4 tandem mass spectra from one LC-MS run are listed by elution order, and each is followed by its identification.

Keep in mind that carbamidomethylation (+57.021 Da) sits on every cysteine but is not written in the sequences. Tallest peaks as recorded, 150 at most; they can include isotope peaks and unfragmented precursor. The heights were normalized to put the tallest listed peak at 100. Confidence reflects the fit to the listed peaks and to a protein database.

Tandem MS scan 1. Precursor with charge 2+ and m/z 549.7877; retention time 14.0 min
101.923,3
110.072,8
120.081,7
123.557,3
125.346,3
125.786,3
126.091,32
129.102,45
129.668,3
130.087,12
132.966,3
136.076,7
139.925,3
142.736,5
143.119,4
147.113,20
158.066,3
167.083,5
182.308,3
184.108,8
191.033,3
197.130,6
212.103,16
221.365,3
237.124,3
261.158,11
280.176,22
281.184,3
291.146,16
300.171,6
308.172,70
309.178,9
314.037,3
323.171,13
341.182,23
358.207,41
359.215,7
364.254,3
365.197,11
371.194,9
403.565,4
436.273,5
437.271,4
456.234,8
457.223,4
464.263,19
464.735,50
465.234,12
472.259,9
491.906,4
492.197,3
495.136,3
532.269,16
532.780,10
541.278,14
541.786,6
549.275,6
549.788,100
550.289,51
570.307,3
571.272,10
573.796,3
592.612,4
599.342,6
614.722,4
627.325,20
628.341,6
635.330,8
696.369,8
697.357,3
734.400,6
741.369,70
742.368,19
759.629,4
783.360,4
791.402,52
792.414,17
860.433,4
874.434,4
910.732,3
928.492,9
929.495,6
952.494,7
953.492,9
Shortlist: {"[+42.0106]-KHGVYNPNK": "98%"}
Cleavages seen: 8 of 8
Stretches of unproven order: none
Peak labels:
147.113,y1
261.158,y2
358.207,y3
472.259,y4
791.402,y7
464.735,y8++
308.172,b2
365.197,b3
464.263,b4
627.325,b5
741.369,b6
371.194,b6++
129.102,y1-H2O
130.087,y1-NH3
341.182,y3-NH3
291.146,b2-NH3
143.119,a1
280.176,a2
541.278,precursor-NH3++
549.788,precursor++
184.108,internal-NP-CO
212.103,internal-NP
457.223,internal-HGVY
110.072,H immonium
136.076,Y immonium
309.178,b2 isotope
465.234,y8++ isotope
550.289,precursor++ isotope
742.368,b6 isotope

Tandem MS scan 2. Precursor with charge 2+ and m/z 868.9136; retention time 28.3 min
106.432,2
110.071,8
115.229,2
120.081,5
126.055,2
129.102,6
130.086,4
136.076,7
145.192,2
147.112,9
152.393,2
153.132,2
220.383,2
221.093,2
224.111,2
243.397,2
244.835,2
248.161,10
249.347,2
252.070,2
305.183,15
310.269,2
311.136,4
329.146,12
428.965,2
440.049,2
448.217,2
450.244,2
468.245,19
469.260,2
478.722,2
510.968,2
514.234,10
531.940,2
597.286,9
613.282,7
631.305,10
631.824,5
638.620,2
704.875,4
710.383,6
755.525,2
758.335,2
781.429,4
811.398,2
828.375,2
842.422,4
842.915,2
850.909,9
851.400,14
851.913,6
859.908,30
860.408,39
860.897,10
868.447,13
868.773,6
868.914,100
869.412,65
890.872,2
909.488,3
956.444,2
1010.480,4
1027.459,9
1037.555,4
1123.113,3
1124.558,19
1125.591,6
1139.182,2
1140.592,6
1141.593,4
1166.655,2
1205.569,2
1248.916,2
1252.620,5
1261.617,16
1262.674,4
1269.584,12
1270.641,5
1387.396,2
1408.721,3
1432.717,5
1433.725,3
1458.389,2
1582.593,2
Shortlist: {"[+42.0106]-QGTFHSQQALEYGTK": "99%"}
Cleavages seen: 11 of 14
Stretches of unproven order: Q1-T3, S6-Q7
Peak labels:
147.112,y1
248.161,y2
305.183,y3
468.245,y4
597.286,y5
710.383,y6
1124.558,y10
1261.617,y11
631.305,y11++
329.146,b3
613.282,b5
828.375,b7
478.722,b8++
1027.459,b9
514.234,b9++
1269.584,b11
129.102,y1-H2O
130.086,y1-NH3
311.136,b3-H2O
859.908,precursor-H2O++
860.408,precursor-NH3++
868.914,precursor++
221.093,internal-YG
110.071,H immonium
120.081,F immonium
136.076,Y immonium
869.412,precursor++ isotope

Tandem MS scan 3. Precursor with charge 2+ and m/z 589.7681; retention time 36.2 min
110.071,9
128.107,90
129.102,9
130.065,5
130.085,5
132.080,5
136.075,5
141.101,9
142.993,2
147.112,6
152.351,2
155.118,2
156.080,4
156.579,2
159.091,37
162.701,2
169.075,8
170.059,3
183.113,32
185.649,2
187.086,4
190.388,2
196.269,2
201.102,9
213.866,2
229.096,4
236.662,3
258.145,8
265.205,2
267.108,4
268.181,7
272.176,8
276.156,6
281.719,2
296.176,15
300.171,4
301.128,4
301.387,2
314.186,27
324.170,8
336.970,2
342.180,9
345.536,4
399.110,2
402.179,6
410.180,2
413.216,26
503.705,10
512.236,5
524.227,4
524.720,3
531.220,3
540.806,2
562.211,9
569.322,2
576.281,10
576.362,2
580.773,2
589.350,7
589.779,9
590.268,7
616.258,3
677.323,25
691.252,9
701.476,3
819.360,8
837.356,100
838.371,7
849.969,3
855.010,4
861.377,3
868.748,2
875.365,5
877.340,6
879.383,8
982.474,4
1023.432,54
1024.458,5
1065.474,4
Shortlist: {"[+42.0106]-LWCTYHEK": "99%"}
Cleavages seen: 7 of 7
Stretches of unproven order: none
Peak labels:
147.112,y1
276.156,y2
413.216,y3
576.281,y4
677.323,y5
837.356,y6
1023.432,y7
342.180,b2
129.102,y1-H2O
130.085,y1-NH3
258.145,y2-H2O
410.180,y6-H2O++
503.705,y7-NH3++
324.170,b2-H2O
128.107,a1
314.186,a2
267.108,internal-HE
301.128,internal-YH
402.179,internal-TYH
531.220,internal-TYHE
562.211,internal-CTYH
110.071,H immonium
136.075,Y immonium
159.091,W immonium

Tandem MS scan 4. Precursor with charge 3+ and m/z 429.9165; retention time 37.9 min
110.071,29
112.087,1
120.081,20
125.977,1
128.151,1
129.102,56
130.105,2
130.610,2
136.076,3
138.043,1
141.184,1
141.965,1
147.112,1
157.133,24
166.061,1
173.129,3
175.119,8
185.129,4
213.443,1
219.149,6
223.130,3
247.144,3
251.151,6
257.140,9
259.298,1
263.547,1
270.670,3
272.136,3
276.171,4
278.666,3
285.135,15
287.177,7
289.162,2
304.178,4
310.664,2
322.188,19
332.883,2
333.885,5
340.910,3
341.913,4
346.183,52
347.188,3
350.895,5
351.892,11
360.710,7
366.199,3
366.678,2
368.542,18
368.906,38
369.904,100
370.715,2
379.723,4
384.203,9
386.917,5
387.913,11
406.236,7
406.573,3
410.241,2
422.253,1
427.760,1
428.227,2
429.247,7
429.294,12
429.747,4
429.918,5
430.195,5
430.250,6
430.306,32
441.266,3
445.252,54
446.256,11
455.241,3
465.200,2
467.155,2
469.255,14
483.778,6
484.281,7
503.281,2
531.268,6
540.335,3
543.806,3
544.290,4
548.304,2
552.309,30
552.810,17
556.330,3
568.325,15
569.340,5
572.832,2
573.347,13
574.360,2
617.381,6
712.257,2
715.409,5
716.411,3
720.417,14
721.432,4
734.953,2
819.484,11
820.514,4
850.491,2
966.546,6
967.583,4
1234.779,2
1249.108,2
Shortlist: {"ALHFVFKVGNR": "99%"}
Cleavages seen: 10 of 10
Stretches of unproven order: none
Peak labels:
175.119,y1
289.162,y2
346.183,y3
445.252,y4
223.130,y4++
573.347,y5
287.177,y5++
720.417,y6
360.710,y6++
819.484,y7
410.241,y7++
966.546,y8
483.778,y8++
552.309,y9++
368.542,y9+++
406.236,y10+++
185.129,b2
322.188,b3
469.255,b4
568.325,b5
272.136,y2-NH3
428.227,y4-NH3
278.666,y5-NH3++
304.178,b3-H2O
548.304,b10-H2O++
157.133,a2
429.918,precursor+++
219.149,internal-FV-CO
247.144,internal-FV
251.151,internal-LH
257.140,internal-HF-CO
276.171,internal-FK
285.135,internal-HF
384.203,internal-HFV
531.268,internal-HFVF
110.071,H immonium
112.087,R-NH3 immonium
120.081,F immonium
347.188,y3 isotope
406.573,y10+++ isotope
430.250,precursor+++ isotope
446.256,y4 isotope
484.281,y8++ isotope
552.810,y9++ isotope

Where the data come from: Species: Homo sapiens. Cleaved with trypsin. Dissociation method: HCD.